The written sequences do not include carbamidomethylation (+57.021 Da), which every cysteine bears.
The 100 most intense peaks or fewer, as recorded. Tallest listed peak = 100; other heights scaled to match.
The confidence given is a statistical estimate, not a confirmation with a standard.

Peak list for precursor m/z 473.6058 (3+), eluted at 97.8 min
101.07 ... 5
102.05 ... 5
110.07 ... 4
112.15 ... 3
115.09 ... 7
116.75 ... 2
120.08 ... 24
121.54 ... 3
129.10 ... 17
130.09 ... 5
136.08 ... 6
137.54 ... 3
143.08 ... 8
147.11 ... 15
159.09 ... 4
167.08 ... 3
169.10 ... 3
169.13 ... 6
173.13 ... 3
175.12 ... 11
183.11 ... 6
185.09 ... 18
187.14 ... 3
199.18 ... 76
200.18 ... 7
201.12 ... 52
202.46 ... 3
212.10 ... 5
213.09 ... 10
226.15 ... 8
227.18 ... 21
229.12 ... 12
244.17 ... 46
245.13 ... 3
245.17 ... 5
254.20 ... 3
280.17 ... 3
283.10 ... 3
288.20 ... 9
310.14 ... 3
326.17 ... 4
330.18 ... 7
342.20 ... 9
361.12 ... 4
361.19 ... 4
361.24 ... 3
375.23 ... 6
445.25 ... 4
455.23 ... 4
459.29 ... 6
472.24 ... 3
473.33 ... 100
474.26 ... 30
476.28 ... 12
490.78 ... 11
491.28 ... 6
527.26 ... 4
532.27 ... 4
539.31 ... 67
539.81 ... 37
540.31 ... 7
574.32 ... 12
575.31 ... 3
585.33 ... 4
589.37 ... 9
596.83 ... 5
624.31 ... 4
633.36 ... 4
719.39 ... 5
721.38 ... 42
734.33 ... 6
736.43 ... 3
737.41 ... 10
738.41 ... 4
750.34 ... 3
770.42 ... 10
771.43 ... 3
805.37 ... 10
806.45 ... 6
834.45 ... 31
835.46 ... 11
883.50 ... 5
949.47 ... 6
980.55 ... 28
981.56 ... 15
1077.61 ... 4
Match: LLDPPLHEFLPK, 99%
Monoisotopic mass: 1417.7969 Da; Intensity explained: 54%; Cleavages seen: 8 of 11; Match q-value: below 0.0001; Neutral mass: 1417.796 Da
Assigned peaks:
mz,ion
102.05,imm(E)
110.07,imm(H)
120.08,imm(F)
129.10,y1-H2O+
130.09,y1-NH3+
147.11,y1+
185.09,internal-DP-CO
199.18,a2+
200.18,a2+ 13C
201.12,internal-LD-CO
213.09,internal-DP
226.15,y2-H2O+
227.18,b2+
229.12,internal-LD
244.17,y2+
245.17,y2+ 13C
326.17,internal-LDP
342.20,b3+
490.78,y8++
491.28,y8++ 13C
527.26,internal-LHEF
539.31,y9++
539.81,y9++ 13C
540.31,y9++ 13C2
596.83,y10++
633.36,y5+
770.42,y6+
771.43,y6+ 13C
883.50,y7+
980.55,y8+
981.56,y8+ 13C
1077.61,y9+
Looks chimeric with: IKDDLPFLTSLR [z=3] - y1+ 175.12, y2+ 288.20, y3+ 375.23, b4+ 472.24, y4+ 476.28, y5+ 589.37, y6+ 736.43

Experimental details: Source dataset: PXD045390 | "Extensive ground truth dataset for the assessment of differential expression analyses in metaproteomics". Peptides were generated by digestion with trypsin. For these measurements the instrument was Orbitrap Exploris 480 and fragmentation was done by HCD.